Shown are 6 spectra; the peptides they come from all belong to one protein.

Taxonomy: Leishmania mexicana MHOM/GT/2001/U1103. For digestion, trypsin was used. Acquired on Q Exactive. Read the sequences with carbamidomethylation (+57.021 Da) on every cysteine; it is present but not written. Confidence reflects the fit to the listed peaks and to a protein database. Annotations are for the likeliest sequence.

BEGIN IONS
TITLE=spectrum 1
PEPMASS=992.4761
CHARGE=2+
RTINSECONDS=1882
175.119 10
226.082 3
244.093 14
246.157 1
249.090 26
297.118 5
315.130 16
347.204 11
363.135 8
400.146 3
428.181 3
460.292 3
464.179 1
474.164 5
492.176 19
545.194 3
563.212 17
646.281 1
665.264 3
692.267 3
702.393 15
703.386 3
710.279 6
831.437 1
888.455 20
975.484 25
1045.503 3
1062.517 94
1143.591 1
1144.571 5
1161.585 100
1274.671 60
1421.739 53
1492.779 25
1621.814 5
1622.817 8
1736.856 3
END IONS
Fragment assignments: [(175.119, "y1"), (226.082, "internal NE-18"), (244.093, "internal NE"), (246.157, "y2"), (249.090, "b2"), (297.118, "internal NEA-18"), (315.130, "internal NEA"), (347.204, "y3"), (363.135, "b3"), (460.292, "y4"), (464.179, "a4"), (474.164, "b4-18"), (492.176, "b4"), (563.212, "b5"), (646.281, "b6-64"), (692.267, "b6-18"), (702.393, "y6"), (710.279, "b6"), (831.437, "y7"), (888.455, "y8"), (975.484, "y9"), (1062.517, "y10"), (1144.571, "y11-17"), (1161.585, "y11"), (1274.671, "y12"), (1421.739, "y13"), (1492.779, "y14"), (1621.814, "y15"), (1622.817, "y15+i")]
Match: M[Oxidation]TNEAFIVSSGENQITAR
Match probability: 99%
Also possible: none in contention

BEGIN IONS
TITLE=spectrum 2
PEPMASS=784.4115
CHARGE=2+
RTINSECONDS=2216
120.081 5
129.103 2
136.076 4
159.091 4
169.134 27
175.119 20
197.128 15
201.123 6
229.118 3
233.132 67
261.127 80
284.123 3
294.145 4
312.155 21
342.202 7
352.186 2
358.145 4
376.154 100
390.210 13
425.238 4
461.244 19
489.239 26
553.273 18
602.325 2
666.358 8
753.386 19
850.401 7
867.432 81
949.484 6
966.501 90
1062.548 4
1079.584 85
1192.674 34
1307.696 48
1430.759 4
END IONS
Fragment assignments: [(136.076, "Y immonium"), (175.119, "y1"), (197.128, "b2-64"), (201.123, "internal SL"), (229.118, "internal LD"), (233.132, "a2"), (261.127, "b2"), (312.155, "b3-64"), (342.202, "internal LDI"), (358.145, "b3-18"), (376.154, "b3"), (390.210, "y3"), (425.238, "b4-64"), (461.244, "a4"), (489.239, "b4"), (553.273, "y4"), (602.325, "b5"), (666.358, "y5"), (753.386, "y6"), (850.401, "y7-17"), (867.432, "y7"), (949.484, "y8-17"), (966.501, "y8"), (1079.584, "y9"), (1192.674, "y10"), (1307.696, "y11")]
Match: M[Oxidation]LDILVNSLYTNR
Match probability: 99%
Also possible: none in contention

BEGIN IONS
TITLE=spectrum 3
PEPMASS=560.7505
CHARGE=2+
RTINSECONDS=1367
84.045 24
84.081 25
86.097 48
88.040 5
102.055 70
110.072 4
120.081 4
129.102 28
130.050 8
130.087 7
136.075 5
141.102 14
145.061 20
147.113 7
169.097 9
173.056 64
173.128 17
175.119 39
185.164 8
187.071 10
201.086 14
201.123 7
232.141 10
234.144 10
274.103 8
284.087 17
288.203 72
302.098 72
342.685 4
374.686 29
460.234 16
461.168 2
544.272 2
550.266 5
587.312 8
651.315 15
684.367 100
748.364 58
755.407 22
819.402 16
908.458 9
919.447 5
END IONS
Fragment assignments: [(84.045, "E-18 immonium"), (86.097, "L/I immonium"), (88.040, "a1"), (102.055, "E immonium"), (141.102, "internal AP-28"), (145.061, "a2"), (169.097, "internal AP"), (173.056, "b2"), (175.119, "y1"), (187.071, "internal GE"), (201.086, "internal EA"), (274.103, "a3"), (284.087, "b3-18"), (288.203, "y2"), (302.098, "b3"), (342.685, "y6-64^2"), (374.686, "y6^2"), (461.168, "internal PTM[Oxidation]D"), (550.266, "y4"), (587.312, "y5-64"), (651.315, "y5"), (684.367, "y6-64"), (748.364, "y6"), (755.407, "y7-64"), (819.402, "y7")]
Match: DGEAPTM[Oxidation]DLR
Match probability: 99%
Also possible: none in contention

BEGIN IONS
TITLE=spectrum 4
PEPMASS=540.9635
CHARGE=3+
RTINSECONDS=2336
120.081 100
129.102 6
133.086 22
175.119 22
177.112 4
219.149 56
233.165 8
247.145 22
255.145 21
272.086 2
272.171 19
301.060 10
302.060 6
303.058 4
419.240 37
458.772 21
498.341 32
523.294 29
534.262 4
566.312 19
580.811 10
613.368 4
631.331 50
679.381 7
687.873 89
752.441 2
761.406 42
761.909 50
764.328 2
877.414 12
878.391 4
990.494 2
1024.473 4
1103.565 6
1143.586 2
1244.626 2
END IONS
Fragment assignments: [(120.081, "F immonium"), (175.119, "y1"), (219.149, "a2"), (247.145, "b2"), (255.145, "y2-17"), (272.171, "y2"), (458.772, "y7^2"), (498.341, "y4"), (523.294, "y8^2"), (580.811, "y9^2"), (613.368, "y5"), (631.331, "y10^2"), (687.873, "y11^2"), (752.441, "y6-17"), (761.406, "y12^2"), (761.909, "y12^2+i"), (1143.586, "y9-17"), (1244.626, "y10-17")]
Match: VFITDEFRDLLPR
Match probability: 99%
Also possible: none in contention

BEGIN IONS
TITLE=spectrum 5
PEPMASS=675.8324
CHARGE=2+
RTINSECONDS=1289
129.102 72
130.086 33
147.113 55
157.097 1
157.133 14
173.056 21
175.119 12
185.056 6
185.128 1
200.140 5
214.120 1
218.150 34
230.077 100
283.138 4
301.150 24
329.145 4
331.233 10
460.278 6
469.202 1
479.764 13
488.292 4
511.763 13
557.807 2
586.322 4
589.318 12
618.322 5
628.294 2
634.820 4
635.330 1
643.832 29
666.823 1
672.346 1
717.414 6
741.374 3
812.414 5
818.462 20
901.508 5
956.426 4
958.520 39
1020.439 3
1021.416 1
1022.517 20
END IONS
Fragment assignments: [(129.102, "y1-18"), (130.086, "y1-17"), (147.113, "y1"), (157.097, "internal GV"), (157.133, "internal LA-28"), (173.056, "b2"), (185.128, "internal LA"), (200.140, "y2-18"), (214.120, "internal GGV"), (218.150, "y2"), (230.077, "b3"), (301.150, "a4"), (329.145, "b4"), (331.233, "y3"), (460.278, "y4"), (469.202, "b6-64"), (479.764, "y9-64^2"), (511.763, "y9^2"), (586.322, "y12-64^2"), (589.318, "y5"), (618.322, "y12^2"), (643.832, "precursor-64^2"), (666.823, "precursor-18^2"), (717.414, "y6"), (818.462, "y7"), (956.426, "b10-64"), (958.520, "y9-64"), (1020.439, "b10"), (1022.517, "y9")]
Match: DGGVGM[Oxidation]TKEELAK
Match probability: 99%
Also possible: none in contention

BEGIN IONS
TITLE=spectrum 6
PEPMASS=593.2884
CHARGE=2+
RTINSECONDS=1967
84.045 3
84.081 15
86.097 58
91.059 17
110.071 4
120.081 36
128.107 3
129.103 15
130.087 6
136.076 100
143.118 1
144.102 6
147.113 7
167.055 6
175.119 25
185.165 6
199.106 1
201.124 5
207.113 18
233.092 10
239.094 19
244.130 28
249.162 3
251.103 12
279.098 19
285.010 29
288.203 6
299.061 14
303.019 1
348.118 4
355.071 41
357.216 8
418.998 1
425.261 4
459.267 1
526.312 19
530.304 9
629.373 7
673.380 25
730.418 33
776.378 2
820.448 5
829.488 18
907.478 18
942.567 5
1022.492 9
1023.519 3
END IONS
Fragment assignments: [(86.097, "L/I immonium"), (110.071, "H immonium"), (120.081, "F immonium"), (136.076, "Y immonium"), (175.119, "y1"), (251.103, "a2"), (279.098, "b2"), (288.203, "y2"), (348.118, "b3-18"), (425.261, "y3"), (526.312, "y4"), (673.380, "y5"), (820.448, "y6"), (907.478, "y7"), (1022.492, "y8")]
Match: YDSFFTHLR
Match probability: 99%
Also possible: none in contention
Likely interfering peptide: SGVLVTVAGNLR (2+, m/z 593.35): b3 244.130, b4 357.216, y4 459.267, y5 530.304, y6 629.373, y7 730.418, y8 829.488, y9 942.567

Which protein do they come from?
Endoplasmin homolog (LMXM_08_29_0760, E9AM02).

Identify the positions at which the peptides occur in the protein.
MLDILVNSLYTNR (41-53), DGEAPTMDLR (86-95), DGGVGMTKEELAK (109-121), VFITDEFRDLLPR (373-385), YDSFFTHLR (596-604), MTNEAFIVSSGENQITAR (621-638).

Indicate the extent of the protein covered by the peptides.
Of the 771 residues in the protein, the peptides cover 76, or 10%.